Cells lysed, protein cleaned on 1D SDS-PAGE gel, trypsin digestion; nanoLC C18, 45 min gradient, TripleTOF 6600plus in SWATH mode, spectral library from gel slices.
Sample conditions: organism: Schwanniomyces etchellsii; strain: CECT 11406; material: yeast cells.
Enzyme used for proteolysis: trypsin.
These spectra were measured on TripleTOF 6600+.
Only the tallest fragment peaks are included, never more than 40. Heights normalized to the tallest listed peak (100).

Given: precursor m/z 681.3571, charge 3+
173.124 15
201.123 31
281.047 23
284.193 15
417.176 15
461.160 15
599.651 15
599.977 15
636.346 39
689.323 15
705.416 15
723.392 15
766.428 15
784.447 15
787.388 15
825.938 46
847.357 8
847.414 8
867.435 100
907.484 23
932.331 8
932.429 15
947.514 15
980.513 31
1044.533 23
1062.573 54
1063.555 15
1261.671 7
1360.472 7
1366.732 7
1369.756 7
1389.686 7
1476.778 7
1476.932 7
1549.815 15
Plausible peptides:
- DLYTNVDKIIGSSNAYLR, 0.90
Modified residues: none | Molecular formula: C90H144N24O30 | Explained intensity: 57% | Cleavages seen: 7 of 17 | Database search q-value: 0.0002 | Neutral mass: 2041.049 Da
Peak labels: 867.435 = y8, 825.938 = y15++, 636.346 = y5, 201.123 = a2, 980.513 = y9, 907.484 = y16++, 1044.533 = b9-H2O, 689.323 = b6-NH3, 723.392 = y6, 766.428 = y14-H2O++, 787.388 = b15-H2O++, 932.429 = b8-NH3, 1549.815 = y14, 1389.686 = b13-NH3